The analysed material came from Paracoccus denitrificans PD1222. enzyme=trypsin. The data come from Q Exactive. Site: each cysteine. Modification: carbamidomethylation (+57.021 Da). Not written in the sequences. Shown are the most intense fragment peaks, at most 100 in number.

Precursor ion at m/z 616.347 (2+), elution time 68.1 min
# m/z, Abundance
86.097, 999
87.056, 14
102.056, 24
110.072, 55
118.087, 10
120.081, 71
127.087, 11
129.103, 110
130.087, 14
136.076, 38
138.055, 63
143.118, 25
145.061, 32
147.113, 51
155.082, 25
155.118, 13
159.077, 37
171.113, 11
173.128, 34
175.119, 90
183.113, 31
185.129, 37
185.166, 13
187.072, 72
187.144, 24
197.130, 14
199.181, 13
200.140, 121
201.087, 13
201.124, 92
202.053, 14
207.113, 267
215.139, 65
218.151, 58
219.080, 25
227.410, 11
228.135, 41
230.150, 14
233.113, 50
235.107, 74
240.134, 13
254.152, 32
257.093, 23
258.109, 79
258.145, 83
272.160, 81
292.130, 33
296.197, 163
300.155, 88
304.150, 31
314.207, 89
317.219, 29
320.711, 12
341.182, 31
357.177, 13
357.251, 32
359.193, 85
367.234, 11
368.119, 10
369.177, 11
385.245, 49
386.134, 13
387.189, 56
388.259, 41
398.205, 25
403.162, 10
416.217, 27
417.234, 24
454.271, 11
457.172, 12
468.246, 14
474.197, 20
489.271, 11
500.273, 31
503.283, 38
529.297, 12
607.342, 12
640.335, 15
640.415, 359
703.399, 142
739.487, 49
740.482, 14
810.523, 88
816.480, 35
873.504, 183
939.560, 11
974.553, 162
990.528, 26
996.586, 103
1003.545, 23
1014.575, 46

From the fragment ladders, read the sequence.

A precursor at m/z 616.347 with charge 2+ means a neutral mass of 1230.679 Da.

Beginning at water plus a proton (19.018), read the y ions from the C-terminus:
y1 147.113: +128.095 = K
y2 218.151: +71.038 = A
y3 317.219: +99.068 = V
y4 388.259: +71.040 = A
y5 503.283: +115.024 = D
y7 703.399: +200.116 = possibly L/I + S, or T + V (order not shown)
y8 816.480: +113.081 = L/I
y9 873.504: +57.024 = G
y10 974.553: +101.049 = T
Taking the last y ion from MH+ leaves 257.13 = possibly A + W, or E + K, or R + T (order not shown)

The b series goes from the N-terminus, and its starting value is a proton (1.007):
b2 145.061: +144.054 = possibly G + S (order not shown)
b3 258.145: +113.084 = L/I
b4 359.193: +101.048 = T
b5 416.217: +57.024 = G
b6 529.297: +113.080 = L/I

Sequence with mass gaps: <gap 144.054>LTGL<gap 200.116>DAVAK. L is written for L/I.

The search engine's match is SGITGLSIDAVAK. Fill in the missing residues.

The gap of 144.054 is SG, calculated 144.053.
The gap of 200.116 is SI, calculated 200.116.
The whole peptide comes to 1230.682 Da, against 1230.679 measured.

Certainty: secure
Fragment ions: 147.11 y_1; 218.15 y_2; 317.22 y_3; 388.26 y_4; 503.28 y_5; 703.40 y_7; 816.48 y_8; 873.50 y_9; 974.55 y_10; 145.06 b_2; 258.15 b_3; 359.19 b_4; 416.22 b_5; 529.30 b_6; 129.10 y_1-H2O; 130.09 y_1-NH3; 200.14 y_2-H2O; 201.12 y_2-NH3; 240.13 b_3-H2O; 341.18 b_4-H2O; 398.21 b_5-H2O; 230.15 a_3; 607.34 precursor-H2O^2; 143.12 int. GI-CO; 159.08 int. TG; 171.11 int. GI; 187.07 int. DA; 187.14 int. IT-CO; 197.13 int. IT-H2O; 215.14 int. IT; 254.15 int. GIT-H2O; 272.16 int. GIT; 296.20 int. LSI-H2O; 300.16 int. IDA; 314.21 int. LSI; 357.18 int. DAVA; 385.25 int. ITGL; 387.19 int. SIDA; 86.10 L/I immonium